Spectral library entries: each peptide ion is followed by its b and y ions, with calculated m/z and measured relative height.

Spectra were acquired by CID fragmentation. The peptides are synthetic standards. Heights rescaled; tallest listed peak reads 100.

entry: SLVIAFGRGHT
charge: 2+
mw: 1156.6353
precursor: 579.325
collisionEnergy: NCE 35
Mz: [201.123, 257.124, 300.192, 314.146, 337.672, 373.191, 413.276, 422.756, 429.733, 451.266, 470.247, 479.267, 484.313, 519.796, 527.268, 535.809, 631.381, 674.337, 688.403, 745.374, 844.504, 858.458, 901.525, 957.526, 1038.584]
I: [11.1, 1.4, 22.2, 6.9, 1.4, 4.2, 8.3, 4.2, 18.1, 2.8, 19.4, 19.4, 15.3, 100.0, 26.4, 12.5, 4.2, 31.9, 1.4, 47.2, 6.9, 25.0, 5.6, 5.6, 4.2]
label: ["b2", "y2", "b3", "y3", "y6(2+)", "y7(2+)", "b4", "b8(2+)", "y8(2+)", "b9(2+)", "y4", "y9(2+)", "b5", "b10(2+)", "y5", "y10(2+)", "b6", "y6", "b7", "y7", "b8", "y8", "b9", "y9", "b10"]

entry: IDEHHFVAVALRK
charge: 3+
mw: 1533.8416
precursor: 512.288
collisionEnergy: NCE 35
Mz: [229.118, 244.171, 293.705, 303.214, 316.643, 329.224, 358.161, 378.758, 390.177, 416.298, 439.711, 452.292, 475.230, 487.335, 495.220, 520.822, 524.764, 560.283, 586.404, 589.351, 616.825, 632.279, 653.873, 657.441, 694.875, 711.386, 756.509, 779.347, 878.416, 903.577, 949.453, 1040.636, 1048.521]
I: [11.0, 5.0, 11.0, 3.0, 2.0, 8.0, 4.0, 4.0, 24.0, 22.0, 40.0, 15.0, 77.0, 60.0, 10.0, 20.0, 7.0, 12.0, 39.0, 39.0, 2.0, 11.0, 67.0, 70.0, 9.0, 100.0, 10.0, 16.0, 7.0, 4.0, 10.0, 2.0, 1.0]
label: ["b2", "y4(2+)", "y5(2+)", "y2", "b5(2+)", "y6(2+)", "b3", "y7(2+)", "b6(2+)", "y3", "b7(2+)", "y8(2+)", "b8(2+)", "y4", "b4", "y9(2+)", "b9(2+)", "b10(2+)", "y5", "y10(2+)", "b11(2+)", "b5", "y11(2+)", "y6", "b12(2+)", "y12(2+)", "y7", "b6", "b7", "y8", "b8", "y9", "b9"]

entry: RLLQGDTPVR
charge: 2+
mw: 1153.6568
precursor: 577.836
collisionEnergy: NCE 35
Mz: [175.119, 270.192, 383.277, 386.701, 443.243, 472.288, 490.780, 499.785, 511.335, 568.357, 587.315, 772.395, 885.479, 980.552, 998.563]
I: [8.0, 39.0, 18.0, 7.0, 6.0, 1.0, 1.0, 1.0, 3.0, 41.0, 1.0, 100.0, 63.0, 22.0, 7.0]
label: ["y1", "b2", "b3", "y7(2+)", "y8(2+)", "y4", "b9(2+)", "y9(2+)", "b4", "b5", "y5", "y7", "y8", "b9", "y9"]

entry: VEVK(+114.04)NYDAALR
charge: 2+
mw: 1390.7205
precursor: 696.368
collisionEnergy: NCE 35
Mz: [229.118, 288.203, 328.187, 342.687, 359.240, 430.277, 532.778, 545.304, 552.770, 570.325, 582.312, 646.833, 684.367, 708.367, 822.410, 847.431, 962.458, 1033.495, 1064.548, 1104.532, 1163.617, 1217.616]
I: [7.0, 6.0, 3.0, 5.0, 8.0, 20.0, 23.0, 17.0, 2.0, 15.0, 100.0, 4.0, 5.0, 17.0, 52.0, 6.0, 8.0, 5.0, 19.0, 5.0, 6.0, 7.0]
label: ["b2", "y2", "b3", "b5(2+)", "y3", "y4", "y8(2+)", "y5", "b9(2+)", "b4", "y9(2+)", "y10(2+)", "b5", "y6", "y7", "b6", "b7", "b8", "y8", "b9", "y9", "b10"]

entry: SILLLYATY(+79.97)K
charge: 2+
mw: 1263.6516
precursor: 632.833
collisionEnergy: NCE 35
Mz: [201.123, 314.207, 363.149, 390.142, 419.691, 427.292, 476.233, 491.190, 532.775, 540.376, 562.227, 589.317, 703.439, 725.291, 774.476, 838.375, 875.524, 951.459, 1064.543, 1118.553]
I: [16.0, 33.0, 6.0, 41.0, 7.0, 32.0, 10.0, 37.0, 48.0, 62.0, 53.0, 32.0, 30.0, 100.0, 21.0, 66.0, 38.0, 59.0, 56.0, 19.0]
label: ["b2", "b3", "y5(2+)", "y2", "y6(2+)", "b4", "y7(2+)", "y3", "y8(2+)", "b5", "y4", "y9(2+)", "b6", "y5", "b7", "y6", "b8", "y7", "y8", "b9"]

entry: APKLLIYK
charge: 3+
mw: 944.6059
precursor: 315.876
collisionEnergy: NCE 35
Mz: [147.113, 169.097, 212.134, 262.184, 268.676, 297.192, 310.176, 389.265, 410.276, 423.260, 437.792, 523.360, 536.344]
I: [3.0, 3.0, 21.0, 18.0, 13.0, 2.0, 20.0, 14.0, 8.0, 40.0, 100.0, 22.0, 2.0]
label: ["y1", "b2", "y3(2+)", "b5(2+)", "y4(2+)", "b3", "y2", "y6(2+)", "b4", "y3", "y7(2+)", "b5", "y4"]

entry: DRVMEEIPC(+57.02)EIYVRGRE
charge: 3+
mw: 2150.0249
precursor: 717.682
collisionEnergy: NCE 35
Mz: [272.135, 361.183, 446.754, 502.244, 616.353, 630.273, 631.287, 639.817, 696.359, 760.329, 768.347, 817.881, 825.401, 873.413, 890.921, 892.500, 895.932, 940.456, 1002.493, 1259.539]
I: [5.6, 11.1, 55.5, 5.6, 11.1, 22.2, 66.6, 33.3, 100.0, 94.4, 5.6, 5.6, 27.8, 61.1, 50.0, 22.2, 11.1, 66.6, 5.6, 16.7]
label: ["b2", "y3", "y7(2+)", "b4", "y5", "b10(2+)", "b5", "y10(2+)", "y11(2+)", "b6", "b12(2+)", "b13(2+)", "y13(2+)", "b7", "y14(2+)", "y7", "b14(2+)", "y15(2+)", "b16(2+)", "b10"]

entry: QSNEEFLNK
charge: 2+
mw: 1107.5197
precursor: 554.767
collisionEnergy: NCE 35
Mz: [261.156, 374.240, 521.308, 650.351, 779.393, 893.436]
I: [55.6, 55.6, 100.0, 77.8, 22.2, 33.3]
label: ["y2", "y3", "y4", "y5", "y6", "y7"]